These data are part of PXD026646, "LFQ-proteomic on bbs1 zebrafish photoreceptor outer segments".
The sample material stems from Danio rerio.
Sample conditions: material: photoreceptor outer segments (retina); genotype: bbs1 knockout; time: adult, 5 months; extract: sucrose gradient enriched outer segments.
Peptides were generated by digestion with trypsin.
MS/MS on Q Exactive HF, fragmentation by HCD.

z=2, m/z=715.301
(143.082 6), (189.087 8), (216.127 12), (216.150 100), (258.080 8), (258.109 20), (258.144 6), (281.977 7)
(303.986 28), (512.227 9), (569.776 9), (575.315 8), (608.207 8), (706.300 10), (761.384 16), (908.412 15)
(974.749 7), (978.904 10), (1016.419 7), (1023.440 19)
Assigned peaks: 575.315 = y6; 761.384 = y8; 908.412 = y9; 1023.440 = y10; 512.227 = y10++; 189.087 = b2; 258.144 = y2-NH3; 258.109 = b3-H2O; 706.300 = precursor-H2O++
Best match: STSMDM[Oxidation]GEGTAAQK [0.90]
Modified residues: oxidation on M6 | Theoretical neutral mass: 1428.5861 Da | Explained intensity: 36% | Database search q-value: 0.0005 | Species: Danio rerio